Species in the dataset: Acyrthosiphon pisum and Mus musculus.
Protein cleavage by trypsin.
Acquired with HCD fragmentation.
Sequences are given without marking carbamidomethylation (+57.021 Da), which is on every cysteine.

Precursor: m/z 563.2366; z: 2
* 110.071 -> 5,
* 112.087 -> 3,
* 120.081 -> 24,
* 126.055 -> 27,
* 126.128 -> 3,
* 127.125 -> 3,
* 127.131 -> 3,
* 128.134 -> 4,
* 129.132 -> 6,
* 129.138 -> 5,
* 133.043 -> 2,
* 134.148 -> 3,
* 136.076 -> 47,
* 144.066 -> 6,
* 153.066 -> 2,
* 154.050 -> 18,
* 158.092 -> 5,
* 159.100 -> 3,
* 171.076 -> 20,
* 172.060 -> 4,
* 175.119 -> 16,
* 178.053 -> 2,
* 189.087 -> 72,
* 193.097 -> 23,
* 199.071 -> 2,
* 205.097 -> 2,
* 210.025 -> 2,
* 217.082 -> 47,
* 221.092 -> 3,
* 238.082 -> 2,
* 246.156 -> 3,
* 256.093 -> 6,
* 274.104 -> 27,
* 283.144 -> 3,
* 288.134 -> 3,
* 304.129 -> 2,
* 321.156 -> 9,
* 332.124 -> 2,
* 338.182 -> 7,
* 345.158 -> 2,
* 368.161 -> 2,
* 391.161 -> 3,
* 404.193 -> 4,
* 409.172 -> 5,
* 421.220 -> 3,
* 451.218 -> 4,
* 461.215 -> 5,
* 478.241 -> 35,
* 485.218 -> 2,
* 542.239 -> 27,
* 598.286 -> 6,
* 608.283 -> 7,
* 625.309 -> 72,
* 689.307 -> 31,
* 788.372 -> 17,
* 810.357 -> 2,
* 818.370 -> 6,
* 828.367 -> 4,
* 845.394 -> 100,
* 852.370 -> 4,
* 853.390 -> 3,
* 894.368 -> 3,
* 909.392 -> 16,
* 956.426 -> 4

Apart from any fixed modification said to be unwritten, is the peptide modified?
Yes, list oxidation on M7.

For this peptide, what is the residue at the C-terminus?
Arginine, R.

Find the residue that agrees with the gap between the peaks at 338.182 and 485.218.
The separation is 147.036, consistent with methionine (M) with oxidation at residue mass 147.035.

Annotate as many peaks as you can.
175.119 = y1 +R | 338.182 = y2 +Y | 485.218 = y3 +M(+15.99) | 542.239 = y4 +G | 689.307 = y5 +F | 345.158 = y5++ | 852.370 = y6 +Y | 909.392 = y7 +G | 217.082 = b2 +SE | 274.104 = b3 +G | 158.092 = y1-NH3 | 321.156 = y2-NH3 | 421.220 = y3-CH4SO | 478.241 = y4-CH4SO | 625.309 = y5-CH4SO | 788.372 = y6-CH4SO | 845.394 = y7-CH4SO | 199.071 = b2-H2O | 256.093 = b3-H2O | 189.087 = a2 | 193.097 = internal GY-CO | 205.097 = internal FG | 221.092 = internal GY | 368.161 = internal GYF | 112.087 = imm(R-NH3) | 120.081 = imm(F) | 136.076 = imm(Y)

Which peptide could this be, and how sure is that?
{"SEGYFGM(+15.99)YR": "99%"}

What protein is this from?
Mitochondrial glutamate carrier 1 (Slc25a22, Q9D6M3, Mus musculus), residues 59 to 67.

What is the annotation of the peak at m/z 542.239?
Identity of m/z 542.239: y4 - the last 4 residues (GMYR), charge 1+.

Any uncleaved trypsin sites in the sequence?
None.

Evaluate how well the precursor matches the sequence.
Theory gives m/z 563.2371; the error is then -0.9 ppm.